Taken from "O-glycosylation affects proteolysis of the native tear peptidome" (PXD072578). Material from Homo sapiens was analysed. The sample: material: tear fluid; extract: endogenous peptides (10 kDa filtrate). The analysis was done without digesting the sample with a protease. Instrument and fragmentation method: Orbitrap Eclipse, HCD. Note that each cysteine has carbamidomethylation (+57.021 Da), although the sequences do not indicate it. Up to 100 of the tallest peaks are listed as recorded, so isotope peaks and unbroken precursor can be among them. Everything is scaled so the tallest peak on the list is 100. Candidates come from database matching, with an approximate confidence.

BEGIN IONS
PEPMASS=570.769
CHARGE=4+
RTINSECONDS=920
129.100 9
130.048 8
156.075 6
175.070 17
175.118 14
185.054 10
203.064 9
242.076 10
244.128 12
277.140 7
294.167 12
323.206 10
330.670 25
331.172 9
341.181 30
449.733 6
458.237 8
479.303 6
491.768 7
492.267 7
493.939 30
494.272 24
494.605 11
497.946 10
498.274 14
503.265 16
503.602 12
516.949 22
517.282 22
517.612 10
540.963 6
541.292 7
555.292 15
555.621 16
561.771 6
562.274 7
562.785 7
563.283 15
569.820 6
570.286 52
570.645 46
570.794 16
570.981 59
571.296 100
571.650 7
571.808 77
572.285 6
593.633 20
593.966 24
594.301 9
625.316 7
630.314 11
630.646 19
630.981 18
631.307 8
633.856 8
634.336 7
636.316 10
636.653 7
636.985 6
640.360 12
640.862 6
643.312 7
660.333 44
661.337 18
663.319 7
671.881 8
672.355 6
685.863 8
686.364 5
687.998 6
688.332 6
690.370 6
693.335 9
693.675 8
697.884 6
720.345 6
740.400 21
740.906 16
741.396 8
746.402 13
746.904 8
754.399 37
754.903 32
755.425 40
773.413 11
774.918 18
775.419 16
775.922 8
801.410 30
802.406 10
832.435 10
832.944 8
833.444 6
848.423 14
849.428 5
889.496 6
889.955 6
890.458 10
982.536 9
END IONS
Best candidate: DSGNQDDGPQQRPPKPGGHHR - confident
Modifications: none
Molecular formula: C92H142N36O33
Share of listed intensity explained: 33%
Bond coverage: 12 of 20
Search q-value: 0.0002
From protein: Proline-rich protein 4 (PRR4, Q16378)
Annotation: 175.07 a2 | 175.12 y1 | 185.05 b2-H2O | 203.06 b2 | 242.08 b3-H2O | 294.17 y2-H2O | 330.67 y6²⁺ | 331.17 y6²⁺+i | 491.77 y9²⁺ | 492.27 y9²⁺+i | 497.95 y13³⁺ | 516.95 y14³⁺ | 517.28 y14³⁺+i | 517.61 y14³⁺+2i | 555.29 y15³⁺ | 555.62 y15³⁺+i | 563.28 y5 | 593.63 y16³⁺ | 593.97 y16³⁺+i | 594.30 y16³⁺+2i | 633.86 y11²⁺ | 636.32 y17³⁺ | 636.65 y17³⁺+i | 636.99 y17³⁺+2i | 643.31 y6-NH3 | 660.33 y6 | 661.34 y6+i | 693.34 y19³⁺ | 693.68 y19³⁺+i | 697.88 y12²⁺ | 746.40 y13²⁺ | 746.90 y13²⁺+i | 774.92 y14²⁺ | 775.42 y14²⁺+i | 775.92 y14²⁺+2i | 832.44 y15²⁺ | 889.96 y16²⁺ | 890.46 y16²⁺+i | 982.54 y9